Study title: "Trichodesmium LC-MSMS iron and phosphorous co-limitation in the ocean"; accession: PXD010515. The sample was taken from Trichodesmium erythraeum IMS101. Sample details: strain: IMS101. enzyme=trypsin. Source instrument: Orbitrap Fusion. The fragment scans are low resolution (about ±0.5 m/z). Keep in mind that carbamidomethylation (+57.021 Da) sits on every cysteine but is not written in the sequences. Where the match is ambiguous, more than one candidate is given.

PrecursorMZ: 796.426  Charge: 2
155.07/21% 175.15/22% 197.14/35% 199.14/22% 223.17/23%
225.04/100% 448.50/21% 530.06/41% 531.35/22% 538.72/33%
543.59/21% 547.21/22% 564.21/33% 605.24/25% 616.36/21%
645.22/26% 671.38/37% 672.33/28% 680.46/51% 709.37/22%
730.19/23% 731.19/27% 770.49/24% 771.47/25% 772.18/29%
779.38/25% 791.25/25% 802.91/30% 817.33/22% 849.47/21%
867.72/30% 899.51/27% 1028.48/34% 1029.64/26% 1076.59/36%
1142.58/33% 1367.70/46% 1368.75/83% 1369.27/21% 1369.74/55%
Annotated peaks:
y1	175.15
y6	671.38
y7	770.49
y8	899.51
y9	1028.48
y12	1367.70
b2	225.04
b5	564.21
b12++	645.22
b13++	709.37
b5-NH3	547.21
a2	197.14
y9 isotope	1029.64
Matches: {"SHPEIEEVAVVVQR": 0.99}
Mods: none
Elemental formula: C69H114N20O23
Calculated mass: 1590.8366 Da
Explained intensity: 36%
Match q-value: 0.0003
Species: Trichodesmium erythraeum
Precursor neutral mass: 1590.837 Da
Order taken from the database: S1-H2, P3-I5, A9-V12